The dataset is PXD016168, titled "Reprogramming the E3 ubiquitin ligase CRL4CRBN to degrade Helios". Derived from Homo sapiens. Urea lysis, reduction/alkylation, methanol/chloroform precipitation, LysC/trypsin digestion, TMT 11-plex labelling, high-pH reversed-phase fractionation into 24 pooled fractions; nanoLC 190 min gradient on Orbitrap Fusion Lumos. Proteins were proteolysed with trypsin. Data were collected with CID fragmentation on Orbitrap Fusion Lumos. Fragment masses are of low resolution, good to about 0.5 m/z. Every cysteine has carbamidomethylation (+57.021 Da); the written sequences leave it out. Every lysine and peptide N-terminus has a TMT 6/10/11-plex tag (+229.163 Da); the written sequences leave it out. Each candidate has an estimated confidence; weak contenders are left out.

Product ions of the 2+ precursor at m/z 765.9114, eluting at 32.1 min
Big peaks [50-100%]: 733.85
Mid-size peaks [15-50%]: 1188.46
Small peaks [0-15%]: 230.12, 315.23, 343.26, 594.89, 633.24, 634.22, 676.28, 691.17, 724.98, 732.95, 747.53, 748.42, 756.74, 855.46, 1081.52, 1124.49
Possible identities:
1. LPQSTVPEM(ox)QR | high
Mods: oxidation on M9 | Elemental formula: C62[13C]4H112N17[15N]O21S | Theoretical neutral mass: 1529.8075 Da | Bond coverage: 3 of 10 | Protein match: Probable ATP-dependent RNA helicase DHX35 (DHX35, Q9H5Z1) | Position in protein: 414-424 | Order taken from the database: P2-V6, P7-E8, M9-R11
Assigned peaks: 315.23: a1+, 343.26: b1+, 676.28: y5+, 756.74: p-H2O++, 855.46: b6+, 1081.52: b8+, 1188.46: y10+